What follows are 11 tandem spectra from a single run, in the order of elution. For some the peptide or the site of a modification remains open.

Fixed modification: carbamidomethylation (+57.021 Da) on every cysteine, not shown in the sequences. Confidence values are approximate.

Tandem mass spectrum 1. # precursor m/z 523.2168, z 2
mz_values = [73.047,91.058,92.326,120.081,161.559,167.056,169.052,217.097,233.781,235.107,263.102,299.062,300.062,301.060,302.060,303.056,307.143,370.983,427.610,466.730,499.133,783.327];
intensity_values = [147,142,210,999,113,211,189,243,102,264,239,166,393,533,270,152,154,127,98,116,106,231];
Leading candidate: FDSSGSGTCK
Confidence in the match: weak, 60%
Other contenders: none of these, weak, 40%
Peaks accounted for:
| m/z | ion |
|---|---|
| 120.081 | imm. F |
| 235.107 | a2 |
| 263.102 | b2 |
| 307.143 | y2 |
| 783.327 | y8 |

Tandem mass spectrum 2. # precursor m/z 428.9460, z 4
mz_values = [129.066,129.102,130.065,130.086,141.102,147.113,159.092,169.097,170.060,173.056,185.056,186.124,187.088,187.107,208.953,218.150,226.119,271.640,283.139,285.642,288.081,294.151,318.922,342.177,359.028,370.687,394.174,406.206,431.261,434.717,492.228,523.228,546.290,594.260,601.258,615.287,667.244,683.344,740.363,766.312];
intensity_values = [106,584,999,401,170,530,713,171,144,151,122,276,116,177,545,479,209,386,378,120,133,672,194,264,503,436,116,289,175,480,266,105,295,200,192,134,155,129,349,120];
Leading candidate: GGKQWDDGADHDNVAK
Confidence in the match: strong, 90%
Other contenders: -
Chemical formula: C71H105N23O27 | Bonds covered: 6 of 15 | Order not fixed by the main ion series: G1-D7, G8-D10, N13-V14
Peaks accounted for:
| m/z | ion |
|---|---|
| 129.102 | y1-H2O |
| 130.086 | y1-NH3 |
| 147.113 | y1 |
| 159.092 | imm. W |
| 218.150 | y2 |
| 226.119 | b3-NH3 |
| 288.081 | internal DDG |
| 342.177 | y6++ |
| 394.174 | b7++ |
| 431.261 | y4 |
| 546.290 | y5 |
| 683.344 | y6 |

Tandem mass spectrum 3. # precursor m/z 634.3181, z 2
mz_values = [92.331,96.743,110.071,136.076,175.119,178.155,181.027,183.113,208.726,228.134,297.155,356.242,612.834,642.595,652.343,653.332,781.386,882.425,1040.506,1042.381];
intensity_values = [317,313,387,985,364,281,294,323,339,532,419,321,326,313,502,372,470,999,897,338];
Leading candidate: INSATESTAFAR
Confidence in the match: strong, 90%
Other contenders: -
Chemical formula: C53H86N16O20 | Bonds covered: 5 of 11 | Order not fixed by the main ion series: I1-N2, S3-A4, S7-A11
Peaks accounted for:
| m/z | ion |
|---|---|
| 175.119 | y1 |
| 228.134 | b2 |
| 297.155 | b3-H2O |
| 652.343 | y6 |
| 781.386 | y7 |
| 882.425 | y8 |
| 1040.506 | y10 |

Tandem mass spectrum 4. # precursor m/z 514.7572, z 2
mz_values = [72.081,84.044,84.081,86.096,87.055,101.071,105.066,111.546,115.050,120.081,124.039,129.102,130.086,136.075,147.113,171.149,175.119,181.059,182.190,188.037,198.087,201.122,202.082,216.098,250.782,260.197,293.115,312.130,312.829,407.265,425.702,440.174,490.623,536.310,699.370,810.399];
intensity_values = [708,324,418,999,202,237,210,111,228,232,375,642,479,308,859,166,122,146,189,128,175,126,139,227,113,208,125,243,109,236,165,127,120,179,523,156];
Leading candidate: GGSQYEFIK
Confidence in the match: very strong, 99%
Other contenders: -
Chemical formula: C47H69N11O15 | Bonds covered: 7 of 8 | Order not fixed by the main ion series: none
Peaks accounted for:
| m/z | ion |
|---|---|
| 84.044 | imm. E-H2O |
| 84.081 | imm. K-NH3 |
| 86.096 | imm. L/I |
| 87.055 | a2 |
| 101.071 | imm. Q |
| 115.050 | b2 |
| 120.081 | imm. F |
| 129.102 | y1-H2O |
| 130.086 | y1-NH3 |
| 136.075 | imm. Y |
| 147.113 | y1 |
| 198.087 | internal SQ-H2O |
| 202.082 | b3 |
| 216.098 | internal SQ |
| 260.197 | y2 |
| 293.115 | internal YE |
| 312.130 | b4-H2O |
| 407.265 | y3 |
| 536.310 | y4 |
| 699.370 | y5 |
| 810.399 | y6-NH3 |

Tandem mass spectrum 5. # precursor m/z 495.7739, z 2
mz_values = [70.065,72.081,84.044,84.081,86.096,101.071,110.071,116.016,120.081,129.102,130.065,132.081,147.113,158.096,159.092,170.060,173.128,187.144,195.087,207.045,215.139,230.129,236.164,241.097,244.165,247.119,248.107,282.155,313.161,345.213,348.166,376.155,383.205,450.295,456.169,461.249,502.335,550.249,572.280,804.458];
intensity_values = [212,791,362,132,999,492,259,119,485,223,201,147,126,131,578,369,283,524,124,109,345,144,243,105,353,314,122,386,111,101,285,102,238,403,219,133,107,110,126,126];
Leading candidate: WAQIFTPK
Confidence in the match: very strong, 99%
Other contenders: -
Chemical formula: C49H71N11O11 | Bonds covered: 4 of 7 | Order not fixed by the main ion series: A2-F5
Peaks accounted for:
| m/z | ion |
|---|---|
| 70.065 | imm. P |
| 84.044 | imm. Q-NH3 |
| 84.081 | imm. K-NH3 |
| 86.096 | imm. L/I |
| 101.071 | imm. Q |
| 120.081 | imm. F |
| 129.102 | y1-H2O |
| 147.113 | y1 |
| 159.092 | imm. W |
| 230.129 | a2 |
| 244.165 | y2 |
| 345.213 | y3 |
| 804.458 | y7 |

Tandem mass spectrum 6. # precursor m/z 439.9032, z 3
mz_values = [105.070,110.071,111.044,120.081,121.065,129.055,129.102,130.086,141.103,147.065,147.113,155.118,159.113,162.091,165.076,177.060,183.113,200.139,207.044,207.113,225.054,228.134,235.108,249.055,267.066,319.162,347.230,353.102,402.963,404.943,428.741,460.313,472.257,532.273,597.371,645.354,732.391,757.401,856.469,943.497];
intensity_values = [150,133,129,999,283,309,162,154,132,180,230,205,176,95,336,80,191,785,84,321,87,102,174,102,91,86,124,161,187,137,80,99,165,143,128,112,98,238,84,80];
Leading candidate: NIFSVCHISLK
Confidence in the match: very strong, 99%
Other contenders: -
Chemical formula: C59H96N16O16S | Bonds covered: 8 of 10 | Order not fixed by the main ion series: N1-I2, S9-L10
Peaks accounted for:
| m/z | ion |
|---|---|
| 110.071 | imm. H |
| 120.081 | imm. F |
| 129.102 | y1-H2O |
| 130.086 | y1-NH3 |
| 147.113 | y1 |
| 200.139 | a2 |
| 207.113 | internal FS-CO |
| 228.134 | b2 |
| 235.108 | internal FS |
| 347.230 | y3 |
| 428.741 | y7++ |
| 460.313 | y4 |
| 472.257 | y8++ |
| 597.371 | y5 |
| 757.401 | y6 |
| 856.469 | y7 |
| 943.497 | y8 |

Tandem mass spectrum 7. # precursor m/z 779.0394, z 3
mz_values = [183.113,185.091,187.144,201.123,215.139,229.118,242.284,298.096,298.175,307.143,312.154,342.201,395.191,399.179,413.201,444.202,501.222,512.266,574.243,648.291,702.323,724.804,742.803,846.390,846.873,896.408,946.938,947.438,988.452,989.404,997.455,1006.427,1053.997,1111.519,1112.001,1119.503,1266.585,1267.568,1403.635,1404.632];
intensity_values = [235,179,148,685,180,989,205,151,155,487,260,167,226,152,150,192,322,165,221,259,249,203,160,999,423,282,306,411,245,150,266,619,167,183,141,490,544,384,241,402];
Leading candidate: IDLTTVGTMHFLCPTFGHCK
Confidence in the match: very strong, 99%
Other contenders: -
Chemical formula: C103H159N27O29S3 | Bonds covered: 15 of 19 | Order not fixed by the main ion series: G7-M9, P14-T15, C19-K20
Peaks accounted for:
| m/z | ion |
|---|---|
| 187.144 | internal LT-CO |
| 201.123 | a2 |
| 215.139 | internal LT |
| 229.118 | b2 |
| 298.096 | internal HC |
| 307.143 | y2 |
| 342.201 | b3 |
| 444.202 | y3 |
| 501.222 | y4 |
| 648.291 | y5 |
| 702.323 | y11++ |
| 846.390 | y7 |
| 846.873 | y14++ |
| 896.408 | y15++ |
| 946.938 | y16++ |
| 947.438 | y16++ iso1 |
| 988.452 | y17-H2O++ |
| 989.404 | y8-NH3 |
| 997.455 | y17++ |
| 1006.427 | y8 |
| 1053.997 | y18++ |
| 1111.519 | y19++ |
| 1119.503 | y9 |
| 1266.585 | y10 |
| 1403.635 | y11 |
| 1404.632 | y11 iso1 |

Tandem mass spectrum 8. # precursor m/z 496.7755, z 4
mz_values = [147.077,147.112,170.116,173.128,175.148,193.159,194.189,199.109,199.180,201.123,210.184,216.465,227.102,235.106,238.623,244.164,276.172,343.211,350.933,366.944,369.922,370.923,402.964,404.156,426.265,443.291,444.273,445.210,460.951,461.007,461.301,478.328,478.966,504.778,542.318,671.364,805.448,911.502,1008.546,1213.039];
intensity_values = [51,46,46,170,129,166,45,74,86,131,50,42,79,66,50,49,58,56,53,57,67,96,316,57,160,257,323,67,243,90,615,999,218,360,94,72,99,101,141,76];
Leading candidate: TVLIDFISSPEVNFFKK
Confidence in the match: strong, 90%
Other contenders: -
Chemical formula: C95H146N20O26 | Bonds covered: 5 of 16 | Order not fixed by the main ion series: T1-V2, L3-D5, F6-S9, E11-K16
Peaks accounted for:
| m/z | ion |
|---|---|
| 147.112 | y1 |
| 173.128 | a2 |
| 201.123 | b2 |
| 504.778 | y8++ |
| 542.318 | b5 |
| 911.502 | y7 |
| 1008.546 | y8 |

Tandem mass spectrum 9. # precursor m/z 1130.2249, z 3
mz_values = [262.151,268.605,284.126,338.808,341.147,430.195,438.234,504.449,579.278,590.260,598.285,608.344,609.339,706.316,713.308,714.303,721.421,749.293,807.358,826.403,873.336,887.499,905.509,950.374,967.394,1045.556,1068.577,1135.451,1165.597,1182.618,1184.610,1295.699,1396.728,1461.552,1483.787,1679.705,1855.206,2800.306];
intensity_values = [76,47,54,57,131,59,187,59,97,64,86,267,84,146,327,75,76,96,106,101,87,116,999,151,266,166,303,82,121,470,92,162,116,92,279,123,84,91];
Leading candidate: AFPENFTCPADSNLDLISTINYPSIGISGFK
Confidence in the match: strong, 90%
Other contenders: -
Chemical formula: C153H230N36O49S | Bonds covered: 13 of 30 | Order not fixed by the main ion series: A1-F6, P9-D15, P23-S24, G26-I27, S28-K31
Peaks accounted for:
| m/z | ion |
|---|---|
| 284.126 | internal PAD |
| 341.147 | internal PEN |
| 430.195 | internal DSNL |
| 438.234 | y4 |
| 598.285 | internal PADSNL |
| 608.344 | y6 |
| 706.316 | b6 |
| 721.421 | y7 |
| 749.293 | internal PENFTC |
| 807.358 | b7 |
| 887.499 | y9-H2O |
| 905.509 | y9 |
| 950.374 | b8-NH3 |
| 967.394 | b8 |
| 1068.577 | y10 |
| 1165.597 | y11-NH3 |
| 1182.618 | y11 |
| 1295.699 | y12 |
| 1396.728 | y13 |
| 1483.787 | y14 |
| 1679.705 | b15 |

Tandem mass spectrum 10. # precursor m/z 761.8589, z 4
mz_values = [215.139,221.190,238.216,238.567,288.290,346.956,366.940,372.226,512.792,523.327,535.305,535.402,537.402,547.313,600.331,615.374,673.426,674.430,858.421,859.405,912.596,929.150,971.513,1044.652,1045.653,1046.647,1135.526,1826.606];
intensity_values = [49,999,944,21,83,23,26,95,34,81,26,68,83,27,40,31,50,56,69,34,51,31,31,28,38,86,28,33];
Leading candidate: EIAAFFAHVAQETGFMCYIEEIDGPAK
Confidence in the match: weak, 60%
Other contenders: none of these, weak, 40%
Peaks accounted for:
| m/z | ion |
|---|---|
| 215.139 | a2 |
| 372.226 | y4 |
| 600.331 | y6 |
| 858.421 | y8 |
| 971.513 | y9 |

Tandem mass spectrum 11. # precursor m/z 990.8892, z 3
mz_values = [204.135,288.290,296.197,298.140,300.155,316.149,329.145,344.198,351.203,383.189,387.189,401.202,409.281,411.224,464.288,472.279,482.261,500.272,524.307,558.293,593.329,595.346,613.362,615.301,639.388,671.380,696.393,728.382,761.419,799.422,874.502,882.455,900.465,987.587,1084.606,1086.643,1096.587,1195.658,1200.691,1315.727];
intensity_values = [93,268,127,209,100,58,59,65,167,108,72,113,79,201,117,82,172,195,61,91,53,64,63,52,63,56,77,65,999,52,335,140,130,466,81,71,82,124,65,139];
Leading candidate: LADTVLDATPVVIFTVDNVLLPAELFGK
Confidence in the match: very strong, 99%
Other contenders: -
Chemical formula: C139H224N30O41 | Bonds covered: 18 of 27 | Order not fixed by the main ion series: L1-D3, P10-V11, I13-V16, N18-V19, P22-A23, G27-K28
Peaks accounted for:
| m/z | ion |
|---|---|
| 204.135 | y2 |
| 296.197 | internal PVV |
| 298.140 | internal PAE |
| 300.155 | b3 |
| 316.149 | internal DTV |
| 329.145 | internal VDN |
| 351.203 | y3 |
| 383.189 | b4-H2O |
| 387.189 | internal ADTV |
| 401.202 | b4 |
| 409.281 | internal PVVI |
| 411.224 | internal LPAE |
| 464.288 | y4 |
| 472.279 | a5 |
| 482.261 | b5-H2O |
| 500.272 | b5 |
| 558.293 | internal PAELF |
| 593.329 | y5 |
| 595.346 | b6-H2O |
| 613.362 | b6 |
| 728.382 | b7 |
| 761.419 | y7 |
| 799.422 | b8 |
| 874.502 | y8 |
| 882.455 | b9-H2O |
| 900.465 | b9 |
| 987.587 | y9 |
| 1096.587 | b11 |
| 1195.658 | b12 |
| 1200.691 | y11 |
| 1315.727 | y12 |

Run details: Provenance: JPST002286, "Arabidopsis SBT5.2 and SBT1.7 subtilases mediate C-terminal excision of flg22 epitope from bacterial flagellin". The study sought Arabidopsis apoplastic proteases that cleave bacterial flagellin at the C-terminus of the flg22 epitope. Proteins secreted into submerged culture medium were separated by native two-dimensional electrophoresis, active gel pieces were found with a fluorescence-quenching substrate and identified by in-gel digestion proteomics. Flagellin digests made with medium from wild-type and subtilase mutant plants were compared, and the leaf apoplast proteome was compared with the submerged culture medium proteome. Conditions of this sample: organism: Arabidopsis thaliana; strain: Columbia; material: native 2D gel piece of submerged culture medium; genotype: wild type; medium: B5 liquid medium with 1% sucrose; extract: in-gel Lys-C/trypsin digest; in-gel activity: highest active spot. Proteins were cut into peptides with trypsin. Spectra from Q Exactive, fragmentation method HCD.